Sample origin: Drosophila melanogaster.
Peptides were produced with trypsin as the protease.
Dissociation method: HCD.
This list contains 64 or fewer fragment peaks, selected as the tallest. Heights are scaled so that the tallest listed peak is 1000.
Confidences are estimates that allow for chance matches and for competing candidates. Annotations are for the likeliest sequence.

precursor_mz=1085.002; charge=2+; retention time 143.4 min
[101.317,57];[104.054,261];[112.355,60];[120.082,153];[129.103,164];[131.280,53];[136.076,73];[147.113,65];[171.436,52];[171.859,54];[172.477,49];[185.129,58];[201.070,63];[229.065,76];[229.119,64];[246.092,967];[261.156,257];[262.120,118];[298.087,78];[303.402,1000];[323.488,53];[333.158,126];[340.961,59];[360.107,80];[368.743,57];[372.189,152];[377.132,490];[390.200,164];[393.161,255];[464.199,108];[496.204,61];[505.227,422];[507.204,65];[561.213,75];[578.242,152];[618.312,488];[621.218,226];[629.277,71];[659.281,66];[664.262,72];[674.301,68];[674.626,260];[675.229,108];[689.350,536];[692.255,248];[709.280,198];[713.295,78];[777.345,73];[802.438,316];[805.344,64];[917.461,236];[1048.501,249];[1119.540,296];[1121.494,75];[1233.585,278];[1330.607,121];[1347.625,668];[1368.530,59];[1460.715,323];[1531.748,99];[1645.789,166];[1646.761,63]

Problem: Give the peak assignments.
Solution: 104.05: immonium M; 120.08: immonium F; 129.10: y1-H2O; 147.11: y1; 185.13: int. AI; 229.07: b2-NH3; 229.12: int. DL; 246.09: b2; 261.16: y2; 262.12: int. FN; 333.16: int. FNA; 360.11: b3-NH3; 372.19: y3-H2O; 377.13: b3; 390.20: y3; 393.16: int. NMF; 464.20: int. MFNA; 505.23: y4; 507.20: int. NMFN; 618.31: y5; 621.22: b5-NH3; 689.35: y6; 692.26: b6-NH3; 709.28: b6; 802.44: y7; 805.34: b7-NH3; 917.46: y8; 1048.50: y9; 1119.54: y10; 1121.49: b10; 1233.59: y11; 1330.61: y12-NH3; 1347.63: y12; 1460.72: y13; 1531.75: y14; 1645.79: y15; 1646.76: b15-H2O

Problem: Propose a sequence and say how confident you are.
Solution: MNMFNAINNAMDLALDENK
ID confidence: near certain, 99%

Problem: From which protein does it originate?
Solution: 2-oxoisovalerate dehydrogenase subunit beta, mitochondrial (CG17691-RE, H0RNB9), residues 70 to 88 (shared; other genes: 3).

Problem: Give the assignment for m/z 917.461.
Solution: You are looking at y8 at m/z 917.461, which corresponds to the last 8 residues (DLALDENK), charge 1+.